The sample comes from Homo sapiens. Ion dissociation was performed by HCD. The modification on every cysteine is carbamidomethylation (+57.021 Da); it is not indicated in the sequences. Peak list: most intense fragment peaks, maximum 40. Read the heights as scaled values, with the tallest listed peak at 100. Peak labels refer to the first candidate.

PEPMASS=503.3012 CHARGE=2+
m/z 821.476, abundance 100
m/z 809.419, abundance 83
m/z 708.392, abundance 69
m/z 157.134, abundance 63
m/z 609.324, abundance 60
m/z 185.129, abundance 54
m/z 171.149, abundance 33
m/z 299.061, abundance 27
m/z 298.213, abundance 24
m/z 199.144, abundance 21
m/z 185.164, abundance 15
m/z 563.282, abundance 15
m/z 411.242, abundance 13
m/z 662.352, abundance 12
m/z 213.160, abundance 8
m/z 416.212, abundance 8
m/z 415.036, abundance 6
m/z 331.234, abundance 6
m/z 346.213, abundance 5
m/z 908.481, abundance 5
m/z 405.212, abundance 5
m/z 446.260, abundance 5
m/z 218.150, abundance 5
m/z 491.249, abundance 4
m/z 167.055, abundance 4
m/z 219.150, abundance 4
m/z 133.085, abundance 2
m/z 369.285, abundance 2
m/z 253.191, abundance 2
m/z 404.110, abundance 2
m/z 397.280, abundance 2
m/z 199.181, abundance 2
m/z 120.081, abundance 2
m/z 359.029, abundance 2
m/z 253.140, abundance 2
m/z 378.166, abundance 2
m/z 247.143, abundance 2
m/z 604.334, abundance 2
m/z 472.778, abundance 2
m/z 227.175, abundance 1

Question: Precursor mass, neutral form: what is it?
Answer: It is 1004.588 Da, since (m/z − 1.00728) × 2 gives that value.

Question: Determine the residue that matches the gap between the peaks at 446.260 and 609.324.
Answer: Gap: 163.064 | Match: tyrosine (Y) | Residue mass: 163.063

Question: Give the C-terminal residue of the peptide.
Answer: That is lysine (K).

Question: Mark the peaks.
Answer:
157.134	a2
185.129	b2
185.164	internal-LV-CO
199.181	internal-LL-CO
213.160	internal-LV
218.150	y2
227.175	internal-LL
298.213	b3
331.234	y3
369.285	a4
378.166	internal-VYD
397.280	b4
411.242	y7^2
446.260	y4
491.249	internal-LVYD
609.324	y5
708.392	y6
821.476	y7

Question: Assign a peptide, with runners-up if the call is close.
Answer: ALLVYDIAK
ID confidence: very strong

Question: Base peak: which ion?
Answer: mz=821.476; ion=y7; description=the last 7 residues (LVYDIAK), charge 1+